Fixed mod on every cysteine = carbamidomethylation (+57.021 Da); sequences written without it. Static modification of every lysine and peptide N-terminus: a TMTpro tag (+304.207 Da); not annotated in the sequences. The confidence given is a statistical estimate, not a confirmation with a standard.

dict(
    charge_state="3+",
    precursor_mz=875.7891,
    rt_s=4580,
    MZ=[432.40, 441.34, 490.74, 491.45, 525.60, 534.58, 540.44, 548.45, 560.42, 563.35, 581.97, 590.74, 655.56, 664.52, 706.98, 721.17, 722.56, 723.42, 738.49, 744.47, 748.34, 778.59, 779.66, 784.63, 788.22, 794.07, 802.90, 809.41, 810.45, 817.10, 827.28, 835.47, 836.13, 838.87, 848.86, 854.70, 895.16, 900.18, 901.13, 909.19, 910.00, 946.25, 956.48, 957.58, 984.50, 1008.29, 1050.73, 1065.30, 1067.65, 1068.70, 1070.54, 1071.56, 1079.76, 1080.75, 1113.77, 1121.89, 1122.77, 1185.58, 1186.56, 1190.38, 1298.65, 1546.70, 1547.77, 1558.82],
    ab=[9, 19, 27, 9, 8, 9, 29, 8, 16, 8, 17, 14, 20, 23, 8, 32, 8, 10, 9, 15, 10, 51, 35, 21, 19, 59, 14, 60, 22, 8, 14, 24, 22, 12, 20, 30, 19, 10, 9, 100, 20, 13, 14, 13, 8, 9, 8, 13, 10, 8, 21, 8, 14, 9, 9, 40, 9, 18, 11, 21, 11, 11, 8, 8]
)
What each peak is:
m/z 909.19: b14 2+
m/z 809.41: y7
m/z 794.07: b19 3+
m/z 778.59: b12 2+
m/z 1121.89: b18 2+
m/z 721.17: b11 2+
m/z 540.44: b8 2+
m/z 490.74: b7 2+
m/z 835.47: b13 2+
m/z 664.52: b10 2+
m/z 810.45: y7 iso1
m/z 1190.38: b19 2+
m/z 1070.54: y9
m/z 655.56: b10-H2O 2+
m/z 441.34: b6 2+
m/z 1185.58: y10
m/z 560.42: b3
m/z 744.47: b5
m/z 956.48: y8
m/z 1079.76: b8
m/z 1065.30: b17 2+
m/z 1546.70: y13
m/z 1298.65: y11
m/z 1186.56: y10 iso1
m/z 900.18: b14-H2O 2+
m/z 723.42: y12 2+
m/z 1008.29: b16 2+
m/z 1080.75: b8 iso1
m/z 1071.56: y9 iso1
m/z 1547.77: y13 iso1
Likeliest peptide: AALPSHVVTM[Oxidation]LDNFPTNLHPM
Estimated confidence: 99%
PTMs: oxidation on M10; Molecular formula: C111[13C]7H186N28[15N]2O33S2; Precursor error: +1.5 ppm; Bond coverage: 15 of 20; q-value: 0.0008; From protein: Citrate synthase, mitochondrial (CS, O75390); Specificity: one end was not made by the enzyme

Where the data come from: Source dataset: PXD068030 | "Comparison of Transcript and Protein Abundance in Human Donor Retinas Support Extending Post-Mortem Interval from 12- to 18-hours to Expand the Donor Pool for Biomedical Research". Sampled organism(s): Homo sapiens. Conditions of this sample: material: retina (macular punch inferior to fovea); mixed in multiplex: post-mortem interval 12 h and 18 h, 7 donors; fraction: high pH fraction 29% acetonitrile. Enzyme: trypsin. Peptides were fragmented with CID and the spectra were recorded on Orbitrap Eclipse. MS2 resolution: low (0.5 m/z tolerance).